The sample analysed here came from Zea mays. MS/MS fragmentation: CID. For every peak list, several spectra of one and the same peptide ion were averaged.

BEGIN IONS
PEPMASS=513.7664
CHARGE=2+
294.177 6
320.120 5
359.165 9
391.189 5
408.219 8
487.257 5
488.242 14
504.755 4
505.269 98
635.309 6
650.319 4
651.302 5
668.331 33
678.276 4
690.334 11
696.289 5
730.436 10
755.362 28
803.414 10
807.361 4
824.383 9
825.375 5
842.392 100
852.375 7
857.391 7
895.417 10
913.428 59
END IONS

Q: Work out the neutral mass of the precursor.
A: 1025.518 Da; that is (m/z − 1.00728) times 2.

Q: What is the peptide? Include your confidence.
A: LASSYPNFK [firm, 99%]

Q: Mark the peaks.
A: 842.392 = y7 | 505.269 = y4 | 913.428 = y8 | 668.331 = y5 | 755.362 = y6 | 488.242 = y4-NH3 | 895.417 = y8-H2O | 359.165 = int. PNF | 824.383 = y7-H2O | 408.219 = y3 | 294.177 = y2 | 825.375 = y7-H2O M+1 | 651.302 = y5-NH3 | 487.257 = y4-H2O | 391.189 = y3-NH3 | 504.755 = p-H2O++

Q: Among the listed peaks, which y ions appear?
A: y2, y3, y4, y5, y6, y7 and y8.

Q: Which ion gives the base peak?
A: Peak at m/z 842.392, assigned y7: the last 7 residues (SSYPNFK), charge 1+.